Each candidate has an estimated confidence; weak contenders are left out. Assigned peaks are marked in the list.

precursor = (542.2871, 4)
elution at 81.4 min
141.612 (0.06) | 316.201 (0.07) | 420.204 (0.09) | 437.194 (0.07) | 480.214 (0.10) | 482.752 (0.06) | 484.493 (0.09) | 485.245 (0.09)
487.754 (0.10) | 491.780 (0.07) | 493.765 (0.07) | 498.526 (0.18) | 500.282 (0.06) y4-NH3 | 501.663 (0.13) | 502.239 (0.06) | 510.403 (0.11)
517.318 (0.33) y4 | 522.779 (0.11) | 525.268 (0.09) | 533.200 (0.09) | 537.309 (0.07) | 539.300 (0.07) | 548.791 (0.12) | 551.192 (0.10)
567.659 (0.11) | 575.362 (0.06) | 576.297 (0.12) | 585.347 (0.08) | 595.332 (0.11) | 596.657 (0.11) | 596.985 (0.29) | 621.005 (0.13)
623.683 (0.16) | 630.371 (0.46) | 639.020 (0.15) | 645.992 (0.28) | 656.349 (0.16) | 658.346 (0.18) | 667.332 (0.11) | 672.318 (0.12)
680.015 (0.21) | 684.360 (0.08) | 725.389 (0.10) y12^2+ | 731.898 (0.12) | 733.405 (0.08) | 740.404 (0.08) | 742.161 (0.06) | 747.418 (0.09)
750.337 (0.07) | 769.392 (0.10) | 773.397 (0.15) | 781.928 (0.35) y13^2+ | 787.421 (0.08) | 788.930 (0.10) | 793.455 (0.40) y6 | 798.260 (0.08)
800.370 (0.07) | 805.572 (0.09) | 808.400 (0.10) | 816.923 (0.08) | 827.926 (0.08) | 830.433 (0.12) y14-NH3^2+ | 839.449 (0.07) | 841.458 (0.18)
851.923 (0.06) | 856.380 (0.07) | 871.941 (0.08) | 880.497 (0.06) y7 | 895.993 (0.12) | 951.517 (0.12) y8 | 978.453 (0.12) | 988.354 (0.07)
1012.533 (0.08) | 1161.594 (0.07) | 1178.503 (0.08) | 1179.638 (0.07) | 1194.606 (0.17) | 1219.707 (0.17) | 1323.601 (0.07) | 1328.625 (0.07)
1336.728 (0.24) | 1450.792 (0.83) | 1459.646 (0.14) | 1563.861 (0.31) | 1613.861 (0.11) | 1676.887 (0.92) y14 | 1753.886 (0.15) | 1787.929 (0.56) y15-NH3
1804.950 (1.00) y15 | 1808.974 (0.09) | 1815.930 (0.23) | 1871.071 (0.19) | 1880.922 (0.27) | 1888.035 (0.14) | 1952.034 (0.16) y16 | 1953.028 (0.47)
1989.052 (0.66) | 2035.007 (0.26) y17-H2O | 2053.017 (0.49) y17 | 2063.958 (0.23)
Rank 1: ITM(+15.99)QNLNDRLASYLDKVR (50%); alternatively LTM(+15.99)QNLNDRLASYLDKVR (50%)
The I/L forms fit the peaks equally well.

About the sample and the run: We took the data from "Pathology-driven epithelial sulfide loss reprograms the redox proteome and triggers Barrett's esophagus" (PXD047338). This sample is of Homo sapiens origin. The sample: material: esophageal biopsy. The proteins were cleaved with trypsin. Note that the instrument was timsTOF Pro 2.